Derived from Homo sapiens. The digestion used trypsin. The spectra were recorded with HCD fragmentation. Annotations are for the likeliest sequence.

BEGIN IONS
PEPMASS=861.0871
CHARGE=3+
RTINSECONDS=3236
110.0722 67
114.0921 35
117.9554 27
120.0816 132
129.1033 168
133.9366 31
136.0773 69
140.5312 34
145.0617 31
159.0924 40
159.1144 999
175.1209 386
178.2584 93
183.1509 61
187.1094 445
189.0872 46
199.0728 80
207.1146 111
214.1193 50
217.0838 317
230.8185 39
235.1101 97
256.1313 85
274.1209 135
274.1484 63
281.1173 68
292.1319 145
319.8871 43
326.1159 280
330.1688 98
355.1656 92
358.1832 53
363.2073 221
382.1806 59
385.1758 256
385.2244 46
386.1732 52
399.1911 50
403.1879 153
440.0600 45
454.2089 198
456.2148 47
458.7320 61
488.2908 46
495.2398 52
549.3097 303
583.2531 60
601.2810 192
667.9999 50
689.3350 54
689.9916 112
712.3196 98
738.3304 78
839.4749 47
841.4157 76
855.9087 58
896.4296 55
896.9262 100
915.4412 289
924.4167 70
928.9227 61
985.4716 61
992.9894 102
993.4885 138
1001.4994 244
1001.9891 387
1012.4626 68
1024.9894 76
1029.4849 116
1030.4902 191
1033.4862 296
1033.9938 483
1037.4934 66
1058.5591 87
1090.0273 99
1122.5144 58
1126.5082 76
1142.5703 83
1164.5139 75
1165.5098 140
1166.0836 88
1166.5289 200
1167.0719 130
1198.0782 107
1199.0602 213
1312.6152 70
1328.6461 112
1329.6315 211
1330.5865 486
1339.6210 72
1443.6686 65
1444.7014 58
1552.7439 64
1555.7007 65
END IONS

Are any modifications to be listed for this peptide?
Yes, report oxidation on M8 and trioxidation on C20.

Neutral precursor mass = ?
2580.239 Da [(m/z − 1.00728) × 3].

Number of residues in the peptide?
Length: 21 residues.

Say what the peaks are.
Imm-H at 110.0722, Imm-F at 120.0816, Imm-W at 159.0924, a2 at 159.1144, y1 at 175.1209, b2 at 187.1094, b3-H2O at 256.1313, y2 at 326.1159, internal SEL at 330.1688, internal PIM(+15.99) at 358.1832, b4-H2O at 385.1758, b4 at 403.1879, y3 at 454.2089, internal PIM(+15.99)H at 495.2398, y4 at 601.2810, y5-H2O at 712.3196, internal PIM(+15.99)HQD at 738.3304, y7 at 915.4412, y8-NH3 at 1012.4626, y16-NH3++ at 1024.9894, y8 at 1029.4849, y16++ at 1033.4862, y16++ 13C at 1033.9938, y17++ at 1090.0273, y9 at 1142.5703, y19++ at 1198.0782, y10 at 1328.6461, y11 at 1443.6686, b13 at 1552.7439

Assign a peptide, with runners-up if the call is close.
SVSELPIM(+15.99)HQDWLNGKEFKC(+47.98)R
Certainty: 90%

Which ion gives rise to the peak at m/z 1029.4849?
m/z 1029.4849 represents y8, namely the last 8 residues (NGKEFKCR), charge 1+.

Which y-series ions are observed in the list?
y1, y2, y3, y4, y7, y8, y9, y10, y11, y16, y17 and y19.

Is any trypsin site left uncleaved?
Number missed: 2, directly after K16 and K19.